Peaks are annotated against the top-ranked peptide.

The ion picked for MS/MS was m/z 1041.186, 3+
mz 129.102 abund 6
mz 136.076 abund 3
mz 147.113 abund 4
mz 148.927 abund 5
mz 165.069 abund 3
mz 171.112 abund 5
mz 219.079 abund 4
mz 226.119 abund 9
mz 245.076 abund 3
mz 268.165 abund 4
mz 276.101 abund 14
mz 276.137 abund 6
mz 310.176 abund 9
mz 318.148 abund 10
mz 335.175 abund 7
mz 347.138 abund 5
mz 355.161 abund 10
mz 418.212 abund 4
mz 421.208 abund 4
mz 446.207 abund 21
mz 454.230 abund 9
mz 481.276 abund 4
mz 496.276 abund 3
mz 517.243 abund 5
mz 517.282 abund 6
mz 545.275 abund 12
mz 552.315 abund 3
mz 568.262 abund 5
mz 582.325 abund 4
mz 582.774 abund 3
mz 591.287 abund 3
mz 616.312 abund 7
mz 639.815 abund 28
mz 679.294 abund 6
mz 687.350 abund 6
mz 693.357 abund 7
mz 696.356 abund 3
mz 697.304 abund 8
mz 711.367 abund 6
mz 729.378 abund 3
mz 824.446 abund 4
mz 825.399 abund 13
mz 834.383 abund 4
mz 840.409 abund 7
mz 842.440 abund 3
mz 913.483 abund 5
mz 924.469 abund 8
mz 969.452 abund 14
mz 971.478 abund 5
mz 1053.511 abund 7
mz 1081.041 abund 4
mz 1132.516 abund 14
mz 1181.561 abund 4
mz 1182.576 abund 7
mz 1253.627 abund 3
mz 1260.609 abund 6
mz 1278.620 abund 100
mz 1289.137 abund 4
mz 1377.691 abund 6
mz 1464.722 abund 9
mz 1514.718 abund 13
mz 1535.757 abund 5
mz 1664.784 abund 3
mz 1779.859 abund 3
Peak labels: y1-H2O at 129.102 | immonium Y at 136.076 | y1 at 147.113 | b2 at 171.112 | internal AM[+15.9949] at 219.079 | internal PQ at 226.119 | internal DE at 245.076 | internal PVA at 268.165 | internal M[+15.9949]Q at 276.101 | internal M[+15.9949]K at 276.137 | y2 at 310.176 | b3 at 318.148 | internal AM[+15.9949]Q at 347.138 | internal PQE at 355.161 | a4 at 418.212 | y3-H2O at 421.208 | b4 at 446.207 | internal VPQE at 454.230 | b5-CH4SO at 481.276 | internal PVALD at 496.276 | a5 at 517.282 | b5 at 545.275 | b6-CH4SO at 552.315 | y4 at 568.262 | internal PQEVK at 582.325 | y9-NH3++ at 582.774 | y9++ at 591.287 | b6 at 616.312 | y10++ at 639.815 | y5-H2O at 679.294 | b7 at 687.350 | y5 at 697.304 | internal PQEVKE at 711.367 | b14++ at 729.378 | y6 at 825.399 | b8 at 834.383 | y7 at 924.469 | y8 at 1053.511 | y9 at 1181.561 | y22++ at 1253.627 | y10-H2O at 1260.609 | y10 at 1278.620 | y23++ at 1289.137 | y11 at 1377.691 | y12 at 1464.722 | y13 at 1535.757
Putative peptide: VAM[+15.9949]QVAAM[+15.9949]KPVALDEASVPQEVKEEEYK (very strong, 99%)
Explained intensity: 79%
Cleavages seen: 20 of 27
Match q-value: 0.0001
Protein: Elongation factor Ts (tsf, A0AAD1BI84)
Location: 183-210
Species: Prevotella intermedia
Neutral mass: 3120.536 Da

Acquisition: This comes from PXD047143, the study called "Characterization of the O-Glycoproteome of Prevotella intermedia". This one is from Prevotella intermedia ATCC 25611 = DSM 20706. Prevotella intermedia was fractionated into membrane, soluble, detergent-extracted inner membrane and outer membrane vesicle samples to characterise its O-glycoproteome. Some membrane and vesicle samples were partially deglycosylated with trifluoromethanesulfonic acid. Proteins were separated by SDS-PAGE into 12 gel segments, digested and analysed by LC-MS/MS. Digestion enzyme: trypsin. These spectra were measured on Orbitrap Fusion Lumos.